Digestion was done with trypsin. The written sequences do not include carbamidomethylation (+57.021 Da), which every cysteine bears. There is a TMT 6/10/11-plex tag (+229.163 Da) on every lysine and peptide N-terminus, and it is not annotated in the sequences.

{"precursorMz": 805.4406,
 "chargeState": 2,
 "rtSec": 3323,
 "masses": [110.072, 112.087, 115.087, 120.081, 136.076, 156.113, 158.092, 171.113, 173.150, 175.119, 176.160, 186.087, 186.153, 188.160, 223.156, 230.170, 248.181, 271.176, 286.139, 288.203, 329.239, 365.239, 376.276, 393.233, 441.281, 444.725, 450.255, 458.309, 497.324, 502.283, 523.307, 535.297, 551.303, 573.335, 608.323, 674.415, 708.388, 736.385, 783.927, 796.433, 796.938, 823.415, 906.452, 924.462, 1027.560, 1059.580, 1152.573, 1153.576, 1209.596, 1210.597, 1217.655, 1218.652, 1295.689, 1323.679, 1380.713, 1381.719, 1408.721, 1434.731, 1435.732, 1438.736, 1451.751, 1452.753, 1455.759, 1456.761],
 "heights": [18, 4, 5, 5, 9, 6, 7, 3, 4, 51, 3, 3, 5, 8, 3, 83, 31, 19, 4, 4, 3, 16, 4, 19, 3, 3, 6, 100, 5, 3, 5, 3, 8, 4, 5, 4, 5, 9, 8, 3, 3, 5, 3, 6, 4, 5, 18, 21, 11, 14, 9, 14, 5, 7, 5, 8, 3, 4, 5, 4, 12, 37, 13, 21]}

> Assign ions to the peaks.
{"175.12": "y1 +R", "288.20": "y2 +I", "458.31": "y4 +GI", "573.34": "y5 +D", "1059.58": "y10", "1217.66": "y12 +GT", "393.23": "b1 +Y", "450.26": "b2 +G", "551.30": "b3 +T", "608.32": "b4 +G", "736.39": "b5 +Q", "823.42": "b6 +S", "924.46": "b7 +T", "1152.57": "b9 +LD", "1209.60": "b10 +G", "158.09": "y1-NH3", "271.18": "y2-NH3", "441.28": "y4-NH3", "906.45": "b7-H2O", "365.24": "a1", "523.31": "a3", "708.39": "a5", "796.43": "prec-H2O++", "171.11": "internal GI", "186.09": "internal GQ", "286.14": "internal LDG", "112.09": "imm R-NH3", "136.08": "imm Y", "230.17": "whole tag", "796.94": "prec-H2O++ isotope", "1153.58": "b9 isotope", "1210.60": "b10 isotope"}

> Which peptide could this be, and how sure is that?
#1 YGTGQSTLDGIIR (0.99)

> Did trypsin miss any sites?
Missed cleavages: none.

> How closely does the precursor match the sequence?
The deviation from the calculated m/z of 805.4410 is -0.5 ppm.

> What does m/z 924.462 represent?
For m/z 924.462, the assignment is b7: the first 7 residues (YGTGQST), charge 1+.

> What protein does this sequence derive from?
Adenosylhomocysteinase (ahcY, Q31QL9), residues 195 to 207 (shared; other genes: 1).